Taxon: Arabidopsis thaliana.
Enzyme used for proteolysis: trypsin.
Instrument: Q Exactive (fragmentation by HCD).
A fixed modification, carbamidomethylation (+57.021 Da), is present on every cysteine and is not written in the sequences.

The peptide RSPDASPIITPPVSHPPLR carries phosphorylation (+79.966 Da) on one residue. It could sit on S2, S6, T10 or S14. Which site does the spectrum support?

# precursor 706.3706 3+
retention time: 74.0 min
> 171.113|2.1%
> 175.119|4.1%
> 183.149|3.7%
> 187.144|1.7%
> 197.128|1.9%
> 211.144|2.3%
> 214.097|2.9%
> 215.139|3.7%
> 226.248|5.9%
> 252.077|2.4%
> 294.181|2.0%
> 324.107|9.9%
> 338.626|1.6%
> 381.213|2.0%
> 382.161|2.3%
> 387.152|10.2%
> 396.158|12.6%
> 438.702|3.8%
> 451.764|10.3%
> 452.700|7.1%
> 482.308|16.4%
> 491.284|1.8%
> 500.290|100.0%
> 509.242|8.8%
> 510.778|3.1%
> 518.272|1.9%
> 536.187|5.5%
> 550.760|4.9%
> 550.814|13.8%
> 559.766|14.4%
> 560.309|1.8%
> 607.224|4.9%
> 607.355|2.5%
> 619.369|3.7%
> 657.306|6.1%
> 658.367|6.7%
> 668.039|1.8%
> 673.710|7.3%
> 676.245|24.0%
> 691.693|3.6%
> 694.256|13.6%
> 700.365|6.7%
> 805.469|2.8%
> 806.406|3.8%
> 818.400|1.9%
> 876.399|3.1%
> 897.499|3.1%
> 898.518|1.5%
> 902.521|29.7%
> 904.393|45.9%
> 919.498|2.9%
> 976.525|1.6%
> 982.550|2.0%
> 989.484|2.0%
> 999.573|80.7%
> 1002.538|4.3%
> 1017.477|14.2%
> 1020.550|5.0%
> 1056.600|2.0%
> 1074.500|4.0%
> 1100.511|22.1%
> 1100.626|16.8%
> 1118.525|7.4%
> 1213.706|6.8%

Looking at b2 at 324.107, b4 at 536.187 and b5 at 607.224, the match is with S2, not with S6. On the basis of b8 at 904.393, b9 at 1017.477 and y10 at 1100.626, the site that fits is S2, not T10. Ion(s) y9^2 at 500.290, b8 at 904.393 and y9 at 999.573: match for S2, no match for S14. The modification is located at S2, i.e. RS(+79.97)PDASPIITPPVSHPPLR.

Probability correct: 0.99
Fragment ions: 175.119 (y1) | 482.308 (y4) | 619.369 (y5) | 805.469 (y7) | 902.521 (y8) | 451.764 (y8^2) | 999.573 (y9) | 500.290 (y9^2) | 1100.626 (y10) | 550.814 (y10^2) | 1213.706 (y11) | 607.355 (y11^2) | 897.499 (y17^2) | 324.107 (b2) | 536.187 (b4) | 607.224 (b5) | 694.256 (b6) | 396.158 (b7^2) | 904.393 (b8) | 452.700 (b8^2) | 1017.477 (b9) | 509.242 (b9^2) | 1118.525 (b10) | 559.766 (b10^2) | 818.400 (b15^2) | 982.550 (y9-NH3) | 491.284 (y9-H2O^2) | 676.245 (b6-H2O) | 338.626 (b6-H2O^2) | 387.152 (b7-H2O^2) | 919.498 (b9-H3PO4) | 1020.550 (b10-H3PO4) | 1100.511 (b10-H2O) | 510.778 (b10-H3PO4^2) | 550.760 (b10-H2O^2) | 876.399 (a8) | 989.484 (a9) | 673.710 (p-H3PO4^3) | 700.365 (p-H2O^3) | 183.149 (internal-PI-CO) | 187.144 (internal-IT-CO) | 197.128 (internal-PV) | 211.144 (internal-PI) | 215.139 (internal-IT) | 294.181 (internal-PPV) | 381.213 (internal-PPVS) | 518.272 (internal-PPVSH)